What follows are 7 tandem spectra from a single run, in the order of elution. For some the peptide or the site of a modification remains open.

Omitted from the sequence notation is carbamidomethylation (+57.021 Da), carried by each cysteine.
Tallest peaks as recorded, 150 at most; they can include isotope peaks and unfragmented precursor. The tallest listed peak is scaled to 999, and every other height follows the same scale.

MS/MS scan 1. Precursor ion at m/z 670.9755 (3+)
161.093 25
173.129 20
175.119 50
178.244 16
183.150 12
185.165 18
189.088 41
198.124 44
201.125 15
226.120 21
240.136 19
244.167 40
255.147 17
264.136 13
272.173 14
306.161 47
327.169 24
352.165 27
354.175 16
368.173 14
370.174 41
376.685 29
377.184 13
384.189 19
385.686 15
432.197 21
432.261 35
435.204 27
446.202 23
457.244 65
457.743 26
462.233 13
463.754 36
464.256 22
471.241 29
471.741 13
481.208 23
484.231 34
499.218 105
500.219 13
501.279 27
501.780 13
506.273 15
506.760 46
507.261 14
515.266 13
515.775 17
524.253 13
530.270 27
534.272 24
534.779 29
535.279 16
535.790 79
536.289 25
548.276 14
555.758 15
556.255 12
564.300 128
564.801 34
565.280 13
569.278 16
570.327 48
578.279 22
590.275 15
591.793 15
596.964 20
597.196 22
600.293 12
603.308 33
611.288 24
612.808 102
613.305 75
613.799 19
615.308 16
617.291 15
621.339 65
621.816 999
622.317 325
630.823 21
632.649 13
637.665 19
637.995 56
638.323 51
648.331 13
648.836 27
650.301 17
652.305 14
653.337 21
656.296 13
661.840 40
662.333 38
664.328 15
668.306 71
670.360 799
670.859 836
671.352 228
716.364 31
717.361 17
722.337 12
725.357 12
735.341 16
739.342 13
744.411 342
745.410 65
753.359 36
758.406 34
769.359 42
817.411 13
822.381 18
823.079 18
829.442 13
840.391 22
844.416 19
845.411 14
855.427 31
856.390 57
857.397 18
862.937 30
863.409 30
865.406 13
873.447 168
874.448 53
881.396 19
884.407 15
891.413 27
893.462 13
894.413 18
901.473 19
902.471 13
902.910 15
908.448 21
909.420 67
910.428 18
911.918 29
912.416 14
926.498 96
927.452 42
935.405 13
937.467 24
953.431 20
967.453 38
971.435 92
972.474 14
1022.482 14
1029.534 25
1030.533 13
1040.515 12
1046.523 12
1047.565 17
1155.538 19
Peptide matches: no reliable match

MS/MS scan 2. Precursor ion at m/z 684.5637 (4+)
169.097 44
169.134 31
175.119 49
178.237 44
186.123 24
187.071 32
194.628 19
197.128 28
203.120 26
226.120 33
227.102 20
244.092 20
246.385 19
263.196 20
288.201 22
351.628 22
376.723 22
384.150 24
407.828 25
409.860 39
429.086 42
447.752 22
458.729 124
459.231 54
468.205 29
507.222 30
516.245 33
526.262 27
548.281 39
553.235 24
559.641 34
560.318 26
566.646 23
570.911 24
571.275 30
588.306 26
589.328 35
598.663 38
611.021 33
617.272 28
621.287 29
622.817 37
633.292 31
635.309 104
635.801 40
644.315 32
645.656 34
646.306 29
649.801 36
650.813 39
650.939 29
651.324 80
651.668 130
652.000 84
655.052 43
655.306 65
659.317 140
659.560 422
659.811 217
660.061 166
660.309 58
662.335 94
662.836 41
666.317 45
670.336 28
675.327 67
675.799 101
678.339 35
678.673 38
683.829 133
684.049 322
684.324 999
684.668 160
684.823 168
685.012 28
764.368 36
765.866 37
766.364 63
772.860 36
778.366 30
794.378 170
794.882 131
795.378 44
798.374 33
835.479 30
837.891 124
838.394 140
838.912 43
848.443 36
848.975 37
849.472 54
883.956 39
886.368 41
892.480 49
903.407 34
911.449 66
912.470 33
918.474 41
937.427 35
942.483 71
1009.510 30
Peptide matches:
1. KNVTES(ph)SSFSGGDNPHVLYSPEFR selected as M+1: 0.25
2. KNVTESS(ph)SFSGGDNPHVLYSPEFR selected as M+1: 0.25
3. KNVTESSS(ph)FSGGDNPHVLYSPEFR selected as M+1: 0.20
4. KNVT(ph)ESSSFSGGDNPHVLYSPEFR selected as M+1: 0.15
Ion assignments (best match): 175.12 y1, 226.12 y3^2+, 384.15 int GDNP, 548.28 y4, 622.82 y10^2+, 635.31 y5, 659.81 p-H3PO4^4+, 660.06 p-H3PO4^4+ isotope, 660.31 p-H3PO4^4+ 2nd isotope, 765.87 y13^2+, 766.36 y13^2+ isotope, 794.38 y14^2+, 794.88 y14^2+ isotope, 795.38 y14^2+ 2nd isotope, 798.37 y6, 837.89 y15^2+, 838.39 y15^2+ isotope, 911.45 y7

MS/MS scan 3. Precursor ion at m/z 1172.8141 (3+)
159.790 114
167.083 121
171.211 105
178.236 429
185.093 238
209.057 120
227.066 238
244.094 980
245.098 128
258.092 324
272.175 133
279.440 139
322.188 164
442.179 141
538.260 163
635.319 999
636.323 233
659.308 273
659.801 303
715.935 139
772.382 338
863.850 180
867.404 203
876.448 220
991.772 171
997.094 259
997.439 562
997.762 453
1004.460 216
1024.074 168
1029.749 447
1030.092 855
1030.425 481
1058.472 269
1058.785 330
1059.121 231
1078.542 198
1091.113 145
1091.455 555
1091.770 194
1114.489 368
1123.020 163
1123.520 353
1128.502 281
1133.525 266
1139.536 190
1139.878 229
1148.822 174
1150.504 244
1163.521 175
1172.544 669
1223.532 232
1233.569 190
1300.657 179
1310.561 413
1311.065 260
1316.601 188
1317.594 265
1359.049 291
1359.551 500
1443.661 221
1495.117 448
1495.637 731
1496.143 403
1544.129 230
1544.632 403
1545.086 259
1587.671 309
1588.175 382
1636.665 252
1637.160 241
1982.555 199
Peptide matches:
1. DQPSPCLSSAEDSGVEEGQGS(ph)PSEMTHPSEFR selected as M+2: 0.85
Backbone bonds with an ion: 12 of 31; Order taken from the database: D1-Q2, P5-L7, S8-E17, G18-S21, P22-S23, M25-T26, S29-E30, F31-R32
Ion assignments: 227.07 b2-NH3, 244.09 b2, 245.10 b2 isotope, 322.19 y2, 442.18 int PSPC, 538.26 y4, 635.32 y5, 636.32 y5 isotope, 659.31 y11^2+, 772.38 y6, 863.85 y15^2+, 1004.46 y8, 1091.11 y30^3+, 1091.46 y30^3+ isotope, 1133.53 y9, 1317.59 y11, 1359.05 y25^2+, 1359.55 y25^2+ isotope, 1443.66 y13-H3PO4, 1495.12 y28-H3PO4^2+, 1544.13 y28^2+, 1544.63 y28^2+ isotope, 1587.67 y29^2+, 1588.18 y29^2+ isotope

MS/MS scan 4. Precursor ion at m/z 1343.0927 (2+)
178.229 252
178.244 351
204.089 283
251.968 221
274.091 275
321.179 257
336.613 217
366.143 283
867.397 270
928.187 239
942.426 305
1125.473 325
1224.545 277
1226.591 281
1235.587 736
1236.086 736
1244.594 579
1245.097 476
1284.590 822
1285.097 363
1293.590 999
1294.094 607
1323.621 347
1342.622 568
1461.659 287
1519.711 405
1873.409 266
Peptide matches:
1. KGSIS(ph)STQDT(ph)PVVVEEDCSLASSK selected as M+1: 0.15
2. KGSISS(ph)TQDT(ph)PVVVEEDCSLASSK selected as M+1: 0.15
3. KGS(ph)ISSTQDT(ph)PVVVEEDCSLASSK selected as M+1: 0.15
4. KGSISST(ph)QDT(ph)PVVVEEDCSLASSK selected as M+1: 0.10
Ion assignments (best match): 321.18 y3, 867.40 y8, 1125.47 y10, 1224.55 y11, 1293.59 p-H3PO4^2+, 1294.09 p-H3PO4^2+ isotope, 1323.62 y12, 1519.71 y14

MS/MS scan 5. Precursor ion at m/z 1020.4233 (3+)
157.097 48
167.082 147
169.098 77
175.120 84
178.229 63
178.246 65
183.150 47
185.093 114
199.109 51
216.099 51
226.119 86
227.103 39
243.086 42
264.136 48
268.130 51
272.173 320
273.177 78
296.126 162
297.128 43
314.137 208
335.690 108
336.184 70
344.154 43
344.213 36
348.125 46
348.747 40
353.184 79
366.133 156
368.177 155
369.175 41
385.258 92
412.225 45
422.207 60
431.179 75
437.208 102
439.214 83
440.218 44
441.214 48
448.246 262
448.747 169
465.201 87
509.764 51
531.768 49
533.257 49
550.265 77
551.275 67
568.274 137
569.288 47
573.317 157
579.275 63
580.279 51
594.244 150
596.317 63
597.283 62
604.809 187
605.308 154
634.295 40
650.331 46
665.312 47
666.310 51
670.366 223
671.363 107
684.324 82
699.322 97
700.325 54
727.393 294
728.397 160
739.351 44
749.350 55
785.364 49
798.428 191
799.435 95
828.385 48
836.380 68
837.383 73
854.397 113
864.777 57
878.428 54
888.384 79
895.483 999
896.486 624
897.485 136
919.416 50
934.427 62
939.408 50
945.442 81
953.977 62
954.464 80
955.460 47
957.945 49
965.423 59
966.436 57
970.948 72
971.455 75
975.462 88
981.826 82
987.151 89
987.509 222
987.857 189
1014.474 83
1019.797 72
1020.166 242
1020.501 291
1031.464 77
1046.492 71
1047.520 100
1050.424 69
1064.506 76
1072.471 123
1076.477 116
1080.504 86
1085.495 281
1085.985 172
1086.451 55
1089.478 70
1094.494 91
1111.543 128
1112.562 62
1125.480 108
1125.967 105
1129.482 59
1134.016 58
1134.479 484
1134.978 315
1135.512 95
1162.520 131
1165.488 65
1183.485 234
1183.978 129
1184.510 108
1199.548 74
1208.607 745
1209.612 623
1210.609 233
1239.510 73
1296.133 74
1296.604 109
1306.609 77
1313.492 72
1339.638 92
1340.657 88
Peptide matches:
1. YSDVEVPASVTGHSFAS(ph)DGDSGTCS(ph)PLR selected as M+1: 0.40
2. YSDVEVPASVTGHSFAS(ph)DGDS(ph)GTCSPLR selected as M+1: 0.25
3. YSDVEVPASVTGHSFAS(ph)DGDSGT(ph)CSPLR selected as M+1: 0.10
Ion assignments (best match): 175.12 y1, 348.13 b3-H2O, 366.13 b3, 385.26 y3, 437.21 a4, 465.20 b4, 594.24 b5, 1031.46 y10-H3PO4, 1050.42 y20-H3PO4^2+, 1134.48 y22-H3PO4^2+, 1134.98 y22-H3PO4^2+ isotope, 1313.49 y12-H3PO4

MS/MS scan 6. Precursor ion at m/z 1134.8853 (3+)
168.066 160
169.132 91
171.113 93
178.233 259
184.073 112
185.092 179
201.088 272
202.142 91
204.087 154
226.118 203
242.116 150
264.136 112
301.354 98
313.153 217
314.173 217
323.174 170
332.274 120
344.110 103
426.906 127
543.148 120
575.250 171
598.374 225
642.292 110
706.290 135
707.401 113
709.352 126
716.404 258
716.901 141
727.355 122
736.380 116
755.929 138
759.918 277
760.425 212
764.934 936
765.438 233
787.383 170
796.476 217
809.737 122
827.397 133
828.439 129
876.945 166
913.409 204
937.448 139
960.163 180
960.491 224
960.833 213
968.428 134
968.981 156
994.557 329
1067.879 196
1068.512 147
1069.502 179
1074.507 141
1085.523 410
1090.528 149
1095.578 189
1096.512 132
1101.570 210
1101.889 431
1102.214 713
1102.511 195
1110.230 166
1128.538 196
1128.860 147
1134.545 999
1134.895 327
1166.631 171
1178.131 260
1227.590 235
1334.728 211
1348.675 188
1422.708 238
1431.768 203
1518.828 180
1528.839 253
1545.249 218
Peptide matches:
1. SPGAFDMSGVGGSLAESVGS(ph)PPPAATPTPTPPTRK selected as M+1: 0.75
2. SPGAFDMSGVGGSLAES(ph)VGSPPPAATPTPTPPTRK selected as M+1: 0.05
Ion assignments (best match): 185.09 b2, 201.09 int AE, 226.12 int PGA, 242.12 b3, 313.15 b4, 314.17 int LAE, 575.25 b6, 598.37 y5, 706.29 b7, 707.40 y14-H2O^2+, 716.40 y14^2+, 716.90 y14^2+ isotope, 755.93 y15-H2O^2+, 764.93 y15^2+, 765.44 y15^2+ isotope, 796.48 y7, 876.95 y17^2+, 994.56 y9, 1101.89 p-H3PO4^3+, 1102.21 p-H3PO4^3+ isotope, 1128.54 p-H2O^3+, 1134.55 p^3+, 1178.13 y25-H3PO4^2+, 1334.73 y13, 1348.68 y28^2+, 1422.71 y30-H3PO4^2+, 1528.84 y15, 1545.25 y31^2+

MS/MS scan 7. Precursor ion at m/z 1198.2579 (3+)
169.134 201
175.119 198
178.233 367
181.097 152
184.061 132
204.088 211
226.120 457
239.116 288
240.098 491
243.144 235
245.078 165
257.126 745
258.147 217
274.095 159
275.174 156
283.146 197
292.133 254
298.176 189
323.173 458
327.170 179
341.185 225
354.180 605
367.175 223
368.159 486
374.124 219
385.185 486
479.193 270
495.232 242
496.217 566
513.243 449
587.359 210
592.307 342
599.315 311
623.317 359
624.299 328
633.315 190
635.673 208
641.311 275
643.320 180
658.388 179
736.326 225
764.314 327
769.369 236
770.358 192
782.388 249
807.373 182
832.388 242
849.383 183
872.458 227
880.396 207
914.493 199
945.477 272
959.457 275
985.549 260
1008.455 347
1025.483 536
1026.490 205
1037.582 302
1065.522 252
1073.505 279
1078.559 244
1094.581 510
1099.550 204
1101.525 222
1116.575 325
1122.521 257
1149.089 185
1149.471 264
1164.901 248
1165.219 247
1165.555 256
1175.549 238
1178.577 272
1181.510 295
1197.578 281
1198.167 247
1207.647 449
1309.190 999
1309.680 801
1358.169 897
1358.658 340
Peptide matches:
1. YQDEEVLPPEHIS(ph)PQVTNEVLGPELVHVSEK selected as M+1: 0.35
2. YQDEEVLPPEHISPQVT(ph)NEVLGPELVHVSEK selected as M+1: 0.25
Ion assignments (best match): 258.15 y2-H2O, 292.13 b2, 341.19 y6-NH3^2+, 599.32 y5, 764.31 b6, 1037.58 y9, 1094.58 y10, 1207.65 y11, 1309.19 y24-H3PO4^2+, 1309.68 y24-H3PO4^2+ isotope, 1358.17 y24^2+

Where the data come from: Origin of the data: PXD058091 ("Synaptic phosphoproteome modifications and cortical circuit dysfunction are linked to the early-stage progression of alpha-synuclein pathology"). Sample species: Mus musculus. Sample conditions: strain: C57; material: sensorimotor cortex homogenate; treatment: alpha-synuclein preformed fibrils; time: 3 months post-injection; extract: phosphopeptide enrichment (PolyMAC). The proteins had been digested by trypsin. MS2 spectra: HCD, acquired on Orbitrap Fusion Lumos.